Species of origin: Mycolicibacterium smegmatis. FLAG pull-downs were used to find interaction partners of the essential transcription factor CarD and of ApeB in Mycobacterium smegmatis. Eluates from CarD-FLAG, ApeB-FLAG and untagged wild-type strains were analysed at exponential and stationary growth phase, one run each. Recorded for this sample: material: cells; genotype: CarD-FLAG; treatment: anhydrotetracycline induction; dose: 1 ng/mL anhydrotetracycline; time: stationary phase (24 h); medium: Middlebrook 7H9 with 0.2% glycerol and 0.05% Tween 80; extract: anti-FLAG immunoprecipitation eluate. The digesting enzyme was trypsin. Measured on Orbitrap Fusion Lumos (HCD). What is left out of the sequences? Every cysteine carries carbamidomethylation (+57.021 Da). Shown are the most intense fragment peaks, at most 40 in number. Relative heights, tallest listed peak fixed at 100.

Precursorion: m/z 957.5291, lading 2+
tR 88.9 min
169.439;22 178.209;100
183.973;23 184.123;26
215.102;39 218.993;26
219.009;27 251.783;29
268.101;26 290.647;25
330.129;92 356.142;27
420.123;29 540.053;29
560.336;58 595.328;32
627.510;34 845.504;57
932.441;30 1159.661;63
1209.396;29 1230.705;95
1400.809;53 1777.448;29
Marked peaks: b2 215.102, b3 330.129, y6 560.336, y9 845.504, y12 1159.661, y13 1230.705, y15 1400.809
Candidates:
* DVDLAGLANSLATLSGGLVK, probability 90%
Modified residues: none | Formula: C83H144N22O29 | Mass error: -1.7 ppm | Explained intensity: 46% | Bonds covered: 7 of 19 | Neutral mass: 1913.044 Da